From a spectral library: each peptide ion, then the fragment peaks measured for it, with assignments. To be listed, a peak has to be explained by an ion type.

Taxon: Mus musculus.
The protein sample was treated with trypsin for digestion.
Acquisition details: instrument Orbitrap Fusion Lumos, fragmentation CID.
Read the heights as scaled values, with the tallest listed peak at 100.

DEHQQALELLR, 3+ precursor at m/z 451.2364
175.119 4 y1
215.139 1 int LE-CO
243.134 2 int LE
245.077 1 b2
265.668 2 y4++
288.203 13 y2
311.117 1 b5-NH3++
319.630 6 b5++
322.210 16 y5++
346.143 4 b6-H2O++
346.636 13 b6-NH3++
355.149 34 b6++
357.729 3 y6++
401.287 36 y3
402.686 7 b7-H2O++
403.178 25 b7-NH3++
411.691 58 b7++
467.207 3 b8-H2O++
467.700 7 b8-NH3++
476.212 35 b8++
510.194 2 b4
512.320 4 y4-H2O
523.750 1 b9-H2O++
524.243 2 b9-NH3++
530.330 100 y4
532.754 14 b9++
554.317 3 y9++
589.297 3 b10++
625.404 1 y5-H2O
638.253 7 b5
643.414 37 y5
692.265 2 b6-NH3
709.291 30 b6
714.451 6 y6
805.350 1 b7-NH3
822.374 7 b7
951.417 3 b8
How sure: 0.99

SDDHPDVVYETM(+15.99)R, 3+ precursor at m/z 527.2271
293.113 3 int YE
322.154 6 y2
349.152 25 y5-H2O++
358.157 84 y5++
383.653 4 b7++
407.691 14 y6++
423.201 36 y3
424.182 10 b8-H2O++
433.187 100 b8++
505.715 4 b9-H2O++
514.719 55 b9++
521.224 38 p-H2O+++
534.233 8 y4-H2O
552.244 48 y4
570.234 4 b10-H2O++
579.240 47 b10++
629.764 10 b11++
689.309 5 y11++
697.297 24 y5-H2O
703.282 5 b12++
715.307 100 y5
766.299 42 b7
865.367 81 b8
1028.429 8 b9
How sure: 0.99

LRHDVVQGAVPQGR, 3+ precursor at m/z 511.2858
229.129 4 y4++
311.175 5 b5++
360.710 10 b6++
406.722 14 y8++
424.740 47 b7++
453.251 16 b8++
456.256 8 y9++
457.251 99 y4
488.769 66 b9++
505.605 3 p-NH3+++
522.280 3 b4
529.790 3 b10-NH3++
538.303 100 b10++
556.319 14 y5
621.346 12 b5
627.356 8 y6
684.378 39 y7
720.414 20 b6
812.436 10 y8
976.531 3 b9
1075.599 3 b10
How sure: 0.99

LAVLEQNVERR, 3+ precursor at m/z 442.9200
157.134 4 a2
185.128 10 b2
284.197 3 b3
381.547 7 y9+++
397.281 1 b4
401.219 2 y6++
465.741 11 y7++
522.283 29 y8++
571.817 100 y9++
607.336 17 y10++
How sure: 0.99